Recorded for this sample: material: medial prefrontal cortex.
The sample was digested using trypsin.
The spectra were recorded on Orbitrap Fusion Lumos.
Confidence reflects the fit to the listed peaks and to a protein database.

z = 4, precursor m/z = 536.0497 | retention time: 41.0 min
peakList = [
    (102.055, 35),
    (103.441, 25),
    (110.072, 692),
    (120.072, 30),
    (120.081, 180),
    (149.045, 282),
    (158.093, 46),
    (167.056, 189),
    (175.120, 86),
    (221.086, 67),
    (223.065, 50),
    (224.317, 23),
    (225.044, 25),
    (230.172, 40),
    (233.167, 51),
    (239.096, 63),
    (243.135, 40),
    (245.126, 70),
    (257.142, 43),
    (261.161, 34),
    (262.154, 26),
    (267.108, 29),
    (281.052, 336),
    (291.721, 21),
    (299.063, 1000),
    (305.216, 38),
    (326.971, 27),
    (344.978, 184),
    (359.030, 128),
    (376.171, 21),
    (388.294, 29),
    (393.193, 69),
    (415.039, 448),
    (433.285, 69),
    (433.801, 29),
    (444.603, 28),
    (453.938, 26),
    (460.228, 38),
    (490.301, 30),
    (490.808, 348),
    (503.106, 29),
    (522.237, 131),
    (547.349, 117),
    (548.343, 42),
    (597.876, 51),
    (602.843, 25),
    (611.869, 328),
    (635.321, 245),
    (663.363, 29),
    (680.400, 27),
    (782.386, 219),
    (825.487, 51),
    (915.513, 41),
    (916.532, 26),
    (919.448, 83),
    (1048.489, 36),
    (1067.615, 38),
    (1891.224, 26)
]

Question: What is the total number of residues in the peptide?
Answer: It has 12 residues.

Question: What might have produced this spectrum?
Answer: (+304.21)-QK(+304.21)DIEHFLEMSR [confident, 99%]

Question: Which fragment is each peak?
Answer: 102.055 = Imm-E; 110.072 = Imm-H; 120.081 = Imm-F; 158.093 = y1-NH3+; 175.120 = y1+; 233.167 = internal FL-CO; 243.135 = internal IE; 245.126 = y2-NH3+; 261.161 = internal FL; 262.154 = y2+; 267.108 = internal EH; 305.216 = intact tag; 376.171 = y3-NH3+; 393.193 = y3+; 453.938 = b6+++; 460.228 = y7++; 490.808 = b3++; 522.237 = y4+; 547.349 = b4++; 611.869 = b5++; 635.321 = y5+; 680.400 = b6++; 782.386 = y6+; 919.448 = y7+; 1048.489 = y8+

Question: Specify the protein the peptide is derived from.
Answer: Striatin-interacting proteins 2 (Strip2, Q8C9H6), residues 436 to 447.

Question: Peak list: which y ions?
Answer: y1, y2, y3, y4, y5, y6, y7 and y8.

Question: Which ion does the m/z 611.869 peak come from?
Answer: m/z 611.869 is assigned as b5++, that is, the first 5 residues (QKDIE), charge 2+.